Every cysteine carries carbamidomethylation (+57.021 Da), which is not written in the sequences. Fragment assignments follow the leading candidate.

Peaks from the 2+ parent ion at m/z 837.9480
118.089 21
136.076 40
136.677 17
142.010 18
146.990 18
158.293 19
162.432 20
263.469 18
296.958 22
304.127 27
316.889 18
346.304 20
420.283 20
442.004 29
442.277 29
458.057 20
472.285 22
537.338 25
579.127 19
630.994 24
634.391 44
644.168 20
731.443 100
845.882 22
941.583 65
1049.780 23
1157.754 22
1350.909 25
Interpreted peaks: 537.34 is y5 | 634.39 is y6 | 731.44 is y7 | 941.58 is y9 | 304.13 is b3-H2O | 136.08 is imm Y
Potential peptides:
#1 ASYNPSNPLPPPPVPK | 90%
Modified residues: none; Elemental formula: C78H119N19O22; Matched intensity: 39%; Backbone bonds with an ion: 4 of 15; Protein: phosphoinositide 5-phosphatase (OCRL, A0A671WFF7); Position in protein: 235-250; Observed mass: 1673.881 Da; Residues whose order the peaks leave open: A1-N7, P8-L9, P12-K16

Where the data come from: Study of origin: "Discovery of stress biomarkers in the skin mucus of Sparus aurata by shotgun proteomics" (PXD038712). The sample was prepared from Sparus aurata. Sample details: material: skin mucus; treatment: hypoxia. Proteolysis was carried out with trypsin. What were the spectra measured on? Q Exactive.